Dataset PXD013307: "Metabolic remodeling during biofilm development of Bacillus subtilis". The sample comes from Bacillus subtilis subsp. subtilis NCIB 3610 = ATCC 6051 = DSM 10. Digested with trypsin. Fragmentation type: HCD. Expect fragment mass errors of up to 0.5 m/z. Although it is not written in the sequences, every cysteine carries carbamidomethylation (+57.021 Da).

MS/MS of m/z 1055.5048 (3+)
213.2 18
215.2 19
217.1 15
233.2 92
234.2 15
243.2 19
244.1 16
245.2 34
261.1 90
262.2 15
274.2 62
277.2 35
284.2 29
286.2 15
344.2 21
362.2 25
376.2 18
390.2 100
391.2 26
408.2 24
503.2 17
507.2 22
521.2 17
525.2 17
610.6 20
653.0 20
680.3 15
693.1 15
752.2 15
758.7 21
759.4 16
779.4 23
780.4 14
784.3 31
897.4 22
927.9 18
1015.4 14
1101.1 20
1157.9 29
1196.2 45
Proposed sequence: TPYYAGVIDGVSYFDPDFFLLHEEDVR (0.90)
Monoisotopic mass: 3163.4815 Da
Precursor mass error: +3.5 ppm
Cleavages seen: 7 of 26
Organism: Bacillus subtilis
Neutral mass: 3163.493 Da
Residues the ladder does not order: T1-Y3, A5-V11, S12-D17, F18-L20, H22-D25, V26-R27
Marked peaks:
274.2  y2
344.2  b3-H2O
362.2  b3
507.2  b4-H2O
525.2  b4
653.0  y10²⁺
784.3  y6
897.4  y7
1015.4  y16²⁺